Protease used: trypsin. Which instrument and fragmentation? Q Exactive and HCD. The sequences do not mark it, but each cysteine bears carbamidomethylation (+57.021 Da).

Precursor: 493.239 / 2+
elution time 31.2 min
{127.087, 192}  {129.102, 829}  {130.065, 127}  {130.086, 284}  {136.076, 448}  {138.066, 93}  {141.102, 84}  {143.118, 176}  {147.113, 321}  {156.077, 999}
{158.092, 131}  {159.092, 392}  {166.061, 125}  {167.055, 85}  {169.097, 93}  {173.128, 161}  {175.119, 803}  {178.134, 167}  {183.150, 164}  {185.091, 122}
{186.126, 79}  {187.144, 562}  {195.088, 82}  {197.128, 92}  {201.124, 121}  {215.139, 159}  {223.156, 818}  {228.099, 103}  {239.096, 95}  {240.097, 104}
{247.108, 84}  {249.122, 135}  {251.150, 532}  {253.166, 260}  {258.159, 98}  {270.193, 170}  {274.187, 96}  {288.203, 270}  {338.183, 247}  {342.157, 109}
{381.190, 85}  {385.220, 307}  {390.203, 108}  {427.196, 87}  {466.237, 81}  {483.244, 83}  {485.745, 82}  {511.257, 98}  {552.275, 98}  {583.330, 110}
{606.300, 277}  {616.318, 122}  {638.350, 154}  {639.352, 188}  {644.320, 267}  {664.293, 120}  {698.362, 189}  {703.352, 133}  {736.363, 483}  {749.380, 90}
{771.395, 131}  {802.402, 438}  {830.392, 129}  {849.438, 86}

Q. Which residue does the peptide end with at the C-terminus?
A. Residue: histidine (H).

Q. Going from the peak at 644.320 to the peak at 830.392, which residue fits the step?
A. The difference is 186.072, which corresponds to tryptophan (W), residue mass 186.079.

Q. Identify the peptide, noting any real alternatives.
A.
#1 IRDMQWH (85%)

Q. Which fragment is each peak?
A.
138.07: y1-H2O
156.08: y1
159.09: Imm-W
253.17: b2-NH3
270.19: b2
342.16: y2
385.22: b3
644.32: b5
802.40: a6
830.39: b6